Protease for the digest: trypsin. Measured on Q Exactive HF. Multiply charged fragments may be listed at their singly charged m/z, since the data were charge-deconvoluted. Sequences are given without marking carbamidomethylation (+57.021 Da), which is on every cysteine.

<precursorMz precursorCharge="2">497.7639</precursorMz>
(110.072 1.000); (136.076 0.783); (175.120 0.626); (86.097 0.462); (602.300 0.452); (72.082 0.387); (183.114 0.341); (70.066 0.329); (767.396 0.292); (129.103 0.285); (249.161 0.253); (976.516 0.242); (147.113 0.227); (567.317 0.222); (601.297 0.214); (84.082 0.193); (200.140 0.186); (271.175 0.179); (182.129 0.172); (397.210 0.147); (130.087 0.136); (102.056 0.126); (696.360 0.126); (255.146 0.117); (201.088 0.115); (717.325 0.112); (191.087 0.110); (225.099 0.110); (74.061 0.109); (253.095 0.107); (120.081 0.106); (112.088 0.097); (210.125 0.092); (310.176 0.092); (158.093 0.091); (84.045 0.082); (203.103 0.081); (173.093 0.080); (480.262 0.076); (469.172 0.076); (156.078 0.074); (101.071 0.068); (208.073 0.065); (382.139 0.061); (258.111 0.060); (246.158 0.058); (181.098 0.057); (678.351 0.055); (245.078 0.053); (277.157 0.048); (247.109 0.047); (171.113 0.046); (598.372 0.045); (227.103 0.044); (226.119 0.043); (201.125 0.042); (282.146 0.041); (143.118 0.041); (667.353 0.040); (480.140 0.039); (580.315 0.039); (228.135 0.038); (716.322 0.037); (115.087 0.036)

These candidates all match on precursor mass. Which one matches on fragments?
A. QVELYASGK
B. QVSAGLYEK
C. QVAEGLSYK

Answer: C, QVAEGLSYK.

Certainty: 0.99
Assignments: {"136.076": "Imm-Y", "86.097": "Imm-L/I", "72.082": "Imm-V", "767.396": "y7", "129.103": "y1-H2O", "147.113": "y1", "567.317": "y5", "84.082": "Imm-K-NH3", "200.140": "a2", "271.175": "a3", "397.210": "y3", "130.087": "y1-NH3", "102.056": "Imm-E", "696.360": "y6", "210.125": "b2-H2O", "310.176": "y2", "84.045": "Imm-E-H2O", "101.071": "a1", "258.111": "int. AEG", "678.351": "y6-H2O", "282.146": "b3-NH3", "580.315": "b6-H2O", "228.135": "b2"}